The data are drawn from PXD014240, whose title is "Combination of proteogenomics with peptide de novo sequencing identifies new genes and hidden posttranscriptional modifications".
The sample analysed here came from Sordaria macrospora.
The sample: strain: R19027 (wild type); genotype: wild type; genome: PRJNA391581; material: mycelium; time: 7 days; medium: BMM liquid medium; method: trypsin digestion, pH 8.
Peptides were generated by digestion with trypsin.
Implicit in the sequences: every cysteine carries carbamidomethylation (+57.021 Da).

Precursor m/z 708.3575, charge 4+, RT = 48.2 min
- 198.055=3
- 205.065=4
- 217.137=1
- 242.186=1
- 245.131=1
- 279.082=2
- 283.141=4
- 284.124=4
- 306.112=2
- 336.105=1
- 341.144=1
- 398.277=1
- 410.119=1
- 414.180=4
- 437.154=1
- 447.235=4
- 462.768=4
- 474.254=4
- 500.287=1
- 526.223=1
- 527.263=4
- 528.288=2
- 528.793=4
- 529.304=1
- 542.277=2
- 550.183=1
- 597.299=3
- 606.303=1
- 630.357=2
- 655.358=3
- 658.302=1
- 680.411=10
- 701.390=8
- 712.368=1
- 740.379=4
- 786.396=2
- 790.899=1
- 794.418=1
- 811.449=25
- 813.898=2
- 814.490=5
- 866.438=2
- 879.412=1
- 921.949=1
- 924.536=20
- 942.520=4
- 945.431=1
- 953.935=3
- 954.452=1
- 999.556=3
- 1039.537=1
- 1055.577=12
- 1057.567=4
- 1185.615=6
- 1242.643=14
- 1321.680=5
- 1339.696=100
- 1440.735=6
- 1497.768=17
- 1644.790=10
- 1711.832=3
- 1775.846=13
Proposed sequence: VGLKPGQMIMMM[Oxidation]GTPGEGGGAIARPTEK
Confidence in the match: medium, 70%
Alternatives: VGLKPGQMIMM[Oxidation]MGTPGEGGGAIARPTEK (very low, 25%)
Localization is not certain.
Species: Sordaria macrospora; Neutral mass: 2829.401 Da
Matched peaks, taking the likeliest candidate: 205.065 = int(M[Oxidation]G) | 217.137 = int(MI-CO) | 242.186 = a3 | 245.131 = int(MI) | 279.082 = int(MM[Oxidation]) | 283.141 = int(PGQ) | 284.124 = int(PGE) | 306.112 = int(M[Oxidation]GT) | 336.105 = int(MM[Oxidation]G) | 341.144 = int(PGEG) | 398.277 = b4 | 414.180 = int(PGQM) | 437.154 = int(MM[Oxidation]GT) | 447.235 = y14 3+ | 462.768 = b9 2+ | 474.254 = y4 | 500.287 = y10 2+ | 527.263 = int(PGQMI) | 528.288 = b10 2+ | 528.793 = y11 2+ | 630.357 = y5 | 658.302 = int(PGQMIM) | 680.411 = b7 | 701.390 = y6 | 712.368 = y15-NH3 2+ | 740.379 = y16-H2O 2+ | 786.396 = b24 3+ | 794.418 = b8-NH3 | 811.449 = b8 | 813.898 = y17-H2O 2+ | 814.490 = y7 | 879.412 = b17-NH3 2+ | 921.949 = y19-CH4SO 2+ | 924.536 = b9 | 942.520 = y9 | 945.431 = y19-NH3 2+ | 953.935 = y19 2+ | 999.556 = y10 | 1039.537 = y11-NH3 | 1055.577 = b10 | 1185.615 = y12 | 1242.643 = y13 | 1321.680 = y14-H2O | 1339.696 = y14 | 1440.735 = y15 | 1497.768 = y16 | 1644.790 = y17 | 1711.832 = y18-CH4SO | 1775.846 = y18